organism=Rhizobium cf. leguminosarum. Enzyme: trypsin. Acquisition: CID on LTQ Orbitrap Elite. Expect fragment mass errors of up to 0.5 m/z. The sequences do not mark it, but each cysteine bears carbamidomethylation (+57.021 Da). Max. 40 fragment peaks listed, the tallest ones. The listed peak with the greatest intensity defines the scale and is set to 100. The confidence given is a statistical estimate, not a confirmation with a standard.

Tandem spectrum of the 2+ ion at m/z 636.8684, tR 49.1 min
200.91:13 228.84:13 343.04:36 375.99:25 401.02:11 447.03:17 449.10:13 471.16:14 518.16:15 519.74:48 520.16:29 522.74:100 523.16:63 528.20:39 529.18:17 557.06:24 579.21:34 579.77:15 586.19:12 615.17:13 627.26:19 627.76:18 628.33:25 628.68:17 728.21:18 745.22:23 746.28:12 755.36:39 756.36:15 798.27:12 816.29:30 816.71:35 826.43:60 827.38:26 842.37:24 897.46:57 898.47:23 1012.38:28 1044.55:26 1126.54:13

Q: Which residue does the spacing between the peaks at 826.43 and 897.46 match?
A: The step is 71.03; alanine (A) has residue mass 71.04 and matches it.

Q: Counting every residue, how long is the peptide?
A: Its length is 12 residues.

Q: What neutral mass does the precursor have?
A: Neutral mass: 1271.722 Da; formula: (m/z − 1.00728) × 2.

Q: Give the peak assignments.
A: 343.04 [y3 +PVK], 471.16 [y4 +K], 528.20 [y5 +G], 755.36 [y7 +NI], 826.43 [y8 +A], 897.46 [y9 +A], 449.10 [y9++], 1044.55 [y10 +F], 522.74 [y10++], 579.21 [y11++ +L], 228.84 [b2 +DL], 375.99 [b3 +F], 447.03 [b4 +A], 518.16 [b5 +A], 745.22 [b7 +NI], 1126.54 [b11], 615.17 [b6-NH3], 728.21 [b7-NH3], 200.91 [a2], 627.76 [precursor-H2O++], 529.18 [y5 13C], 746.28 [b7 13C], 756.36 [y7 13C], 827.38 [y8 13C], 898.47 [y9 13C]

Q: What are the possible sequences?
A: DLFAANIGKPVK (secure, 99%)

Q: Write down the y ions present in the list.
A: y3, y4, y5, y7, y8, y9, y10 and y11.